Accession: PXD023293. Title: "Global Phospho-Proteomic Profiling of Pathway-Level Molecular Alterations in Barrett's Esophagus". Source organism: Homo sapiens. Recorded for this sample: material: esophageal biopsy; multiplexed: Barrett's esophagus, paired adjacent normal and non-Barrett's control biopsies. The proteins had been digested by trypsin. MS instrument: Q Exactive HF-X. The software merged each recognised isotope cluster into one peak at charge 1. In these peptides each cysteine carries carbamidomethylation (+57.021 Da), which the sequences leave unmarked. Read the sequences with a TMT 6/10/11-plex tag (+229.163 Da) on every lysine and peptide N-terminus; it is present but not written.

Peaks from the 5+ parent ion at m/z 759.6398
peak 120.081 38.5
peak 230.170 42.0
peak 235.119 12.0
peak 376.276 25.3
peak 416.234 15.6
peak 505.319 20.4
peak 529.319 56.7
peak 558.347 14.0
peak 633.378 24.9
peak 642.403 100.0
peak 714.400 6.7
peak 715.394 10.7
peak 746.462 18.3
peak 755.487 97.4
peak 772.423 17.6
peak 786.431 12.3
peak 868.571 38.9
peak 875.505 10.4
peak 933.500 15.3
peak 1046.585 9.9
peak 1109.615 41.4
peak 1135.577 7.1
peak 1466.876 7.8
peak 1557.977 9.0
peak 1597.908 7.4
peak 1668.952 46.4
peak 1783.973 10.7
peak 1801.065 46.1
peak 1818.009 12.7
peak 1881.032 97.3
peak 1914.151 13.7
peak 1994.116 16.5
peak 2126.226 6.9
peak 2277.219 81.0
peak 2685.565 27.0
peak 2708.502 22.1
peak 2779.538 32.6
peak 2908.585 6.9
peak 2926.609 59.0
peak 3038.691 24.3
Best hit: DAIILIFANKQDLPDAMKPHEIQEK
Certainty: near certain
Modified residues: only the fixed ones
Molecular formula: C161[13C]16H289N37[15N]4O47S
Explained intensity: 84%
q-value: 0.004
Source protein: ADP-ribosylation factor 6 (ARF6, P62330)
Location: 114-138
Stretches of unproven order: D1-A2, N9-K10, Q11-D12, P19-H20
Annotated peaks: 376.28 is y1 +K | 505.32 is y2 +E | 633.38 is y3 +Q | 746.46 is y4 +I | 875.51 is y5 +E | 1109.62 is y7 +PH | 1466.88 is y8 +K | 1597.91 is y9 +M | 1668.95 is y10 +A | 1783.97 is y11 +D | 1881.03 is y12 +P | 1994.12 is y13 +L | 2708.50 is y17 | 2779.54 is y18 +A | 2926.61 is y19 +F | 416.23 is b2 +DA | 529.32 is b3 +I | 642.40 is b4 +I | 755.49 is b5 +L | 868.57 is b6 +I | 1557.98 is b10 | 1801.07 is b12 +QD | 1914.15 is b13 +L | 2126.23 is b15 +PD | 2685.57 is b18 +AMK | 2908.59 is y19-18 | 235.12 is internal-PH | 715.39 is internal-NKQD | 772.42 is internal-PDAMK | 120.08 is F immonium | 230.17 is whole tag